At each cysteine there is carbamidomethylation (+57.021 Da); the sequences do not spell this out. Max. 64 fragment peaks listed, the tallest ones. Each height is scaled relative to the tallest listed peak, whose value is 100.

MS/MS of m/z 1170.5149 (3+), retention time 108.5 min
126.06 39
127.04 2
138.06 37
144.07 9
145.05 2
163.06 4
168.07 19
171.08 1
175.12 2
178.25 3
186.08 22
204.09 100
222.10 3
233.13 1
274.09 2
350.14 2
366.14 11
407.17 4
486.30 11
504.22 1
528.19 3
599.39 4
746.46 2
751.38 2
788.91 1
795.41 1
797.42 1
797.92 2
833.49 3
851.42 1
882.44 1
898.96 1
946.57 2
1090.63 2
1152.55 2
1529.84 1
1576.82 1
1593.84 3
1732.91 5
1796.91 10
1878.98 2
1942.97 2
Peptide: M(ox)IENGSLSFLPTLR, glycosylated (about 1915 Da of glycan, composition uncertain), taking the precursor as the M+1 isotope peak
Estimated confidence: 0.90
Lower-ranked matches: none
Precursor neutral mass: 3508.523 Da
Annotated peaks:
ox HexNAc fragment	138.06
ox HexNAc fragment	144.07
ox HexNAc-2H2O	168.07
y1	175.12
ox HexNAc-H2O	186.08
ox HexNAc	204.09
a2	233.13
ox HexHexNAc	366.14
y4	486.30
ox Hex2HexNAc	528.19
y5	599.39
y6	746.46
Y0^2	797.42
Y0^2 13C	797.92
y7	833.49
Y1^2	898.96
y8	946.57
y10	1090.63
Y0	1593.84
Y1	1796.91
Y1+Fuc	1942.97

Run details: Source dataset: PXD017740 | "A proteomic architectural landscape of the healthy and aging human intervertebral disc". Derived from Homo sapiens. Digestion was done with trypsin. Fragmentation: HCD; instrument: Orbitrap Fusion Lumos.